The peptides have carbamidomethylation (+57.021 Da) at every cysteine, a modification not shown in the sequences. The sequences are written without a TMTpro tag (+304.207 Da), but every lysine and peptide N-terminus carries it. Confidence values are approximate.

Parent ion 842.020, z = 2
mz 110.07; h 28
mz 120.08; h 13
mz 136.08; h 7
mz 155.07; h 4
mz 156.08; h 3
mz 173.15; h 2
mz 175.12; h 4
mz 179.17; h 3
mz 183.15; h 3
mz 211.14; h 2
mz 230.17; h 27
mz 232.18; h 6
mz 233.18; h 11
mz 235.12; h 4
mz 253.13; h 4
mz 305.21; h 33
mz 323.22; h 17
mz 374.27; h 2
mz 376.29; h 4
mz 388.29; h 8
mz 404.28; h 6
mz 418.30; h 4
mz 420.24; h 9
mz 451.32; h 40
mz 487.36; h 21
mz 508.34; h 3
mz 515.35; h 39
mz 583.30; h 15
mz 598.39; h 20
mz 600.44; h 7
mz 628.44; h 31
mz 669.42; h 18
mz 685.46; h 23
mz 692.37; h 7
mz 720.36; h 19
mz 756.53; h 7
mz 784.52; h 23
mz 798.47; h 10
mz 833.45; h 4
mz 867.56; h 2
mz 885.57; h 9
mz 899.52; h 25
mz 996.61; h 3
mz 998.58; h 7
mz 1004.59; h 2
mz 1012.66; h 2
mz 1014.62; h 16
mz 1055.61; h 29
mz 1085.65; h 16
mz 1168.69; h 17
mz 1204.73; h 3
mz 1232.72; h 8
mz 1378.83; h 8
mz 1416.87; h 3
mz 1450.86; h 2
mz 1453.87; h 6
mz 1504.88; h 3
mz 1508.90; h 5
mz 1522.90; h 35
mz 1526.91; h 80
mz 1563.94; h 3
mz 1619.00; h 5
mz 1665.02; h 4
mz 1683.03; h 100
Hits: {"PILGVTEAFK": 0.99}
Explained intensity: 59% | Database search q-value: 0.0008 | Species: Python bivittatus | Precursor neutral mass: 1682.025 Da | Cleavage: one end was not made by the enzyme
Peak labels:
m/z 120.08: imm. F
m/z 305.21: intact tag
m/z 374.27: a1
m/z 451.32: y1
m/z 487.36: a2
m/z 515.35: b2
m/z 598.39: y2
m/z 600.44: a3
m/z 628.44: b3
m/z 669.42: y3
m/z 685.46: b4
m/z 756.53: a5
m/z 784.52: b5
m/z 798.47: y4
m/z 867.56: b6-18
m/z 885.57: b6
m/z 899.52: y5
m/z 996.61: b7-18
m/z 998.58: y6
m/z 1014.62: b7
m/z 1055.61: y7
m/z 1085.65: b8
m/z 1168.69: y8
m/z 1204.73: a9
m/z 1232.72: b9
m/z 1683.03: parent

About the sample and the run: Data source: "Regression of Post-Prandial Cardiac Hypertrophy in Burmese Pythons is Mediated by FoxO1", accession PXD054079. In terms of species, the sample is from Python bivittatus. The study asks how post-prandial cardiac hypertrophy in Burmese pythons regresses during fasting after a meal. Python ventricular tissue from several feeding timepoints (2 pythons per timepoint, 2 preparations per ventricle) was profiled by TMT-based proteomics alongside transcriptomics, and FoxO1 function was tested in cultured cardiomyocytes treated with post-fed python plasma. Proteolysis: trypsin. MS used: Q Exactive HF-X. Fragments with a clear isotope pattern were recalculated as singly charged ions.